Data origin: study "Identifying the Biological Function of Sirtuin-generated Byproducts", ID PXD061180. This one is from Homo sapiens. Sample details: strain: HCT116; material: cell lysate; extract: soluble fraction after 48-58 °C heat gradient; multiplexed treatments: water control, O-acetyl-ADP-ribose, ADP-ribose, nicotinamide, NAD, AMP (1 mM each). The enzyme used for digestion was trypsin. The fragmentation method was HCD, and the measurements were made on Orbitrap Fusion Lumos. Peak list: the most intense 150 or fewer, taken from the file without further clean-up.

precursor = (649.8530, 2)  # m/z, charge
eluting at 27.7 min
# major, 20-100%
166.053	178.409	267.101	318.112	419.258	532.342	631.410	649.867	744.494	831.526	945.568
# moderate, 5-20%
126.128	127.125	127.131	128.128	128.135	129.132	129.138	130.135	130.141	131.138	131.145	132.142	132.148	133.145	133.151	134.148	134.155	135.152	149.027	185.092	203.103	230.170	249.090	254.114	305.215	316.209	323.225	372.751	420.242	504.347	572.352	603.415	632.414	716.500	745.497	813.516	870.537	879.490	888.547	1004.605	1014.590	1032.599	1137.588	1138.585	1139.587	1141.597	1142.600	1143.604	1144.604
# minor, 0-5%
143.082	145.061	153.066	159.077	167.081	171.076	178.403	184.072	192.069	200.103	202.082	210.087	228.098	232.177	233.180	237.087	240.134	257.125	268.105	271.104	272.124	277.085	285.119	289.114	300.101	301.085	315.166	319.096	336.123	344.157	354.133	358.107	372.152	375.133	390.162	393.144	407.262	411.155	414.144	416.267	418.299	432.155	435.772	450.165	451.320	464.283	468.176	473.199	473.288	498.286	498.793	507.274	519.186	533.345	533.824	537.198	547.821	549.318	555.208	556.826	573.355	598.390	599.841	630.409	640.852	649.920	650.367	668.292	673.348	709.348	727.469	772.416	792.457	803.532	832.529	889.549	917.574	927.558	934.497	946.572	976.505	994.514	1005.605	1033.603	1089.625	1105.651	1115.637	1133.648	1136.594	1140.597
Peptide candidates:
1) [TMTpro]-NIVLSGGSTM[Oxidation] (near certain)
Mods: a TMTpro tag on the N-terminus and oxidation on M10; Elemental formula: C48[13C]7H96N12[15N]2O19S; Calculated mass: 1297.6872 Da; Explained intensity: 72%; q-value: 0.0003; From protein: Actin-related protein 3 (ACTR3, P61158); Protein positions: 318-327; Observed mass: 1297.691 Da
Peaks accounted for: 126.128: reporter ion, 127.125: reporter ion, 127.131: reporter ion, 128.128: reporter ion, 128.135: reporter ion, 129.132: reporter ion, 129.138: reporter ion, 130.135: reporter ion, 130.141: reporter ion, 131.138: reporter ion, 131.145: reporter ion, 132.142: reporter ion, 132.148: reporter ion, 133.145: reporter ion, 133.151: reporter ion, 134.148: reporter ion, 134.155: reporter ion, 135.152: reporter ion, 145.061: int. SG, 166.053: y1, 184.072: int. SGG-H2O, 202.082: int. SGG, 203.103: y2-CH4SO, 249.090: y2-H2O, 267.101: y2, 268.105: y2 13C, 289.114: int. SGGS, 305.215: cleaved tag, 315.166: int. LSGG, 336.123: y3-H2O, 354.133: y3, 393.144: y4-H2O, 411.155: y4, 419.258: b1, 450.165: y5-H2O, 468.176: y5, 504.347: a2, 532.342: b2, 533.345: b2 13C, 537.198: y6-H2O, 555.208: y6, 603.415: a3, 631.410: b3, 632.414: b3 13C, 640.852: precursor-H2O++, 668.292: y7, 716.500: a4, 727.469: b4-NH3, 744.494: b4, 745.497: b4 13C, 803.532: a5, 813.516: b5-H2O, 831.526: b5, 832.529: b5 13C, 870.537: b6-H2O, 888.547: b6, 889.549: b6 13C, 917.574: a7, 927.558: b7-H2O, 945.568: b7, 946.572: b7 13C, 1004.605: a8, 1005.605: a8 13C, 1014.590: b8-H2O, 1032.599: b8, 1033.603: b8 13C, 1105.651: a9, 1115.637: b9-H2O, 1133.648: b9